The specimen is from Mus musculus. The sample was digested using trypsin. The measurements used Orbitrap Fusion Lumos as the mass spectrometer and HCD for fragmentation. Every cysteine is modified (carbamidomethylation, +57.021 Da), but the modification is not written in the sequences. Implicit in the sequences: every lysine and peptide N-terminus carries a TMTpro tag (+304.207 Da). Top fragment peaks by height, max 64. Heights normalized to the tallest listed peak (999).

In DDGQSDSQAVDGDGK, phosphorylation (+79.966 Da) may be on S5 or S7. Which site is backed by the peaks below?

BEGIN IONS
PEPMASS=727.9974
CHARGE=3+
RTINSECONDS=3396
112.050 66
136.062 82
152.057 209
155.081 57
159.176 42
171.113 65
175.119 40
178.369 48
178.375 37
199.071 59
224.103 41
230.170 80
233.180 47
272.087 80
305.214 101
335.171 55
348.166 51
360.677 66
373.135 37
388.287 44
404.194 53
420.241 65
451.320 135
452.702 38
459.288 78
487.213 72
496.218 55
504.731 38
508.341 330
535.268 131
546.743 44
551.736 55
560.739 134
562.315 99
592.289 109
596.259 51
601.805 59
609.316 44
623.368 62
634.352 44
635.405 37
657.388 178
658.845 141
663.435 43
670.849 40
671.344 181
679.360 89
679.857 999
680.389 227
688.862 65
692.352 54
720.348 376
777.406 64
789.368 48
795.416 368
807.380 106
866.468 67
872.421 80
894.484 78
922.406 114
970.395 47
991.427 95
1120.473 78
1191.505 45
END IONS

The peptide is DDGQSDS[+79.9663]QAVDGDGK, with the modification on S7. It is S7, and not S5, that fits b5 at 807.380 and b6 at 922.406.

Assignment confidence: 99%
Peaks accounted for: tag ion (305.214) | b1 (420.241) | y1 (451.320) | y2 (508.341) | b2 (535.268) | b3 (592.289) | y3 (623.368) | y4 (680.389) | a4 (692.352) | b4 (720.348) | y5-H2O (777.406) | b5-H2O (789.368) | y5 (795.416) | b5 (807.380) | y6 (894.484) | b6 (922.406) | b7-H3PO4 (991.427)